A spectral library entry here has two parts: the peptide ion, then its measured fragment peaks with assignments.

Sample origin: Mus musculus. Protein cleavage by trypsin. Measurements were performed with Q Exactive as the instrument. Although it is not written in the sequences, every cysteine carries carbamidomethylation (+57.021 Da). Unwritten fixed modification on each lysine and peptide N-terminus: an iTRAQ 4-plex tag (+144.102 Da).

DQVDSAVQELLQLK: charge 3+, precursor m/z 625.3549
101.071 16 immonium Q
102.055 10 immonium E
104.053 5
110.071 3
120.081 15
129.065 3
129.102 3
131.117 4
133.043 5
136.075 9
145.108 6 whole tag
146.063 3
159.091 3
174.058 5
175.118 8
197.128 9
198.087 4
199.180 5 int. LL-CO
209.635 3
213.086 3
214.155 3 int. LQ-CO
215.138 4 int. EL-CO
225.124 3 int. EL-H2O
227.175 2 int. LL
228.135 12 int. QV
228.182 4
230.113 6 int. QE-CO
232.111 3
240.098 9 int. QE-H2O
241.082 12
242.150 9 int. LQ
243.134 3 int. EL
246.194 3
257.677 9
258.108 25 int. QE
260.137 3 b1
272.651 2
274.185 3 y1-NH3
291.214 86 y1
329.230 4
336.159 4
345.166 4
355.234 4 int. LLQ
356.217 3 int. ELL
357.177 4 int. VQE
371.192 6 int. QEL
371.677 15
380.683 8
388.196 15 b2
390.208 4
392.263 3
402.295 4
404.298 76 y2
414.286 3
416.235 3
430.217 12
459.268 5 a3
484.186 4
487.264 27 b3
491.257 4
499.312 10 y7-H2O²⁺
514.348 16 y3-H2O
515.330 46 y3-NH3
526.311 8
532.357 28 y3
558.769 13
602.291 43 b4
604.341 3
610.404 6
628.416 4 y4-NH3
643.438 5
645.442 58 y4
671.312 34 b5-H2O
680.337 4
689.322 41 b5
693.338 3
698.043 3
730.355 4
732.367 10 a6
733.190 3
742.349 63 b6-H2O
750.360 11
758.357 7
758.525 21 y5
760.360 100 b6
785.880 4
841.419 3 b7-H2O
858.432 5
859.429 58 b7
863.447 4
876.457 4
887.565 17 y6
958.246 3
987.483 17 b8
998.600 5 y7-NH3
1015.628 6 y7
1099.501 5 b9-NH3
1116.525 21 b9
1229.607 4 b10
1558.187 3
Conf.: very high